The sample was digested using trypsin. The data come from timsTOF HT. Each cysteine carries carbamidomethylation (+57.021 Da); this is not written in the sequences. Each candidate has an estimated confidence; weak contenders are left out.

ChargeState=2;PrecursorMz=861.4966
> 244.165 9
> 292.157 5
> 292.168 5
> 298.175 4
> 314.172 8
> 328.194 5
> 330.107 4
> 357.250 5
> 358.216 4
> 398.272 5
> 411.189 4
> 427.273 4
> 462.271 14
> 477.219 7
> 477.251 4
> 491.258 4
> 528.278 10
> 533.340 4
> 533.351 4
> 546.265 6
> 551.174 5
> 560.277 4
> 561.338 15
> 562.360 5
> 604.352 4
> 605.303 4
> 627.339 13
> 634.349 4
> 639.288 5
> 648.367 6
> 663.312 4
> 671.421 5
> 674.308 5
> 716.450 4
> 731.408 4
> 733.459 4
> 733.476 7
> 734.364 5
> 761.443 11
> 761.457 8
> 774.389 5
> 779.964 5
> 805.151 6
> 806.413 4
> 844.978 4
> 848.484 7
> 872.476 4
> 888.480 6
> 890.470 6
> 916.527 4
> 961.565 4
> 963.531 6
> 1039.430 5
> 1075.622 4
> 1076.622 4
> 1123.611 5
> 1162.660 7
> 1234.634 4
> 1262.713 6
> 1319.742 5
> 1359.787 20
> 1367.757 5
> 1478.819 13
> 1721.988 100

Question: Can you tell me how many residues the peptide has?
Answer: Residue count: 16.

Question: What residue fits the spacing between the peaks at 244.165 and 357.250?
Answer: With a residue mass of 113.084, leucine or isoleucine (L/I) matches the gap of 113.085.

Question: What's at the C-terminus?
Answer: K (lysine).

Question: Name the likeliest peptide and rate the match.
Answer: YKAVVSLSGFAEIIPK 99%

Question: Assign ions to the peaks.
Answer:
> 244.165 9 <y2>
> 292.157 5 <?>
> 292.168 5 <b2>
> 298.175 4 <?>
> 314.172 8 <int. AEI>
> 328.194 5 <?>
> 330.107 4 <?>
> 357.250 5 <y3>
> 358.216 4 <?>
> 398.272 5 <int. KAVV>
> 411.189 4 <?>
> 427.273 4 <?>
> 462.271 14 <b4>
> 477.219 7 <?>
> 477.251 4 <?>
> 491.258 4 <?>
> 528.278 10 <?>
> 533.340 4 <a5>
> 533.351 4 <?>
> 546.265 6 <?>
> 551.174 5 <?>
> 560.277 4 <?>
> 561.338 15 <b5>
> 562.360 5 <?>
> 604.352 4 <?>
> 605.303 4 <?>
> 627.339 13 <?>
> 634.349 4 <?>
> 639.288 5 <?>
> 648.367 6 <b6>
> 663.312 4 <?>
> 671.421 5 <?>
> 674.308 5 <?>
> 716.450 4 <?>
> 731.408 4 <b14-17^2+>
> 733.459 4 <a7>
> 733.476 7 <?>
> 734.364 5 <?>
> 761.443 11 <?>
> 761.457 8 <b7>
> 774.389 5 <?>
> 779.964 5 <y15^2+>
> 805.151 6 <?>
> 806.413 4 <?>
> 844.978 4 <?>
> 848.484 7 <b8>
> 872.476 4 <?>
> 888.480 6 <b9-17>
> 890.470 6 <?>
> 916.527 4 <?>
> 961.565 4 <?>
> 963.531 6 <?>
> 1039.430 5 <?>
> 1075.622 4 <?>
> 1076.622 4 <?>
> 1123.611 5 <b11>
> 1162.660 7 <?>
> 1234.634 4 <b12-18>
> 1262.713 6 <?>
> 1319.742 5 <?>
> 1359.787 20 <y13>
> 1367.757 5 <?>
> 1478.819 13 <b14>
> 1721.988 100 <precursor>

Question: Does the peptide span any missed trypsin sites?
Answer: Missed after K2; count 1.